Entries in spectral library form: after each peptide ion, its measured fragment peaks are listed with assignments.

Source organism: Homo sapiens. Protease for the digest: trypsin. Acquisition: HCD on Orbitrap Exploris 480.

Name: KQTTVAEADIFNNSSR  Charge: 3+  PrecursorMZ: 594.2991
[120.081,536] <b(2)-H2O^2>
[129.102,478]
[130.087,57]
[136.076,203]
[147.113,98]
[175.120,174] <y(1)>
[187.071,53] <internal AD>
[201.087,108] <internal AE>
[201.123,125] <internal TV>
[227.102,141]
[228.457,88]
[228.489,48]
[229.117,47] <internal DI>
[240.133,58] <b(2)-NH3>
[340.198,49] <b(3)-H2O>
[349.183,78] <y(3)>
[368.194,133]
[387.146,48]
[459.256,49] <b(4)>
[463.228,193] <y(4)>
[540.319,60] <b(5)-H2O>
[558.326,184] <b(5)>
[560.239,90] <y(5)-NH3>
[561.332,66]
[566.295,165]
[577.268,563] <y(5)>
[618.351,48]
[629.364,209] <b(6)>
[704.345,80]
[707.309,150] <y(6)-NH3>
[724.337,999] <y(6)>
[740.378,89]
[758.405,205] <b(7)>
[829.445,52] <b(8)>
[837.418,204] <y(7)>
[926.464,56] <b(9)-H2O>
[944.469,519] <b(9)>
[952.449,156] <y(8)>
[1023.487,65] <y(9)>
[1057.551,59] <b(10)>
Confidence: 0.99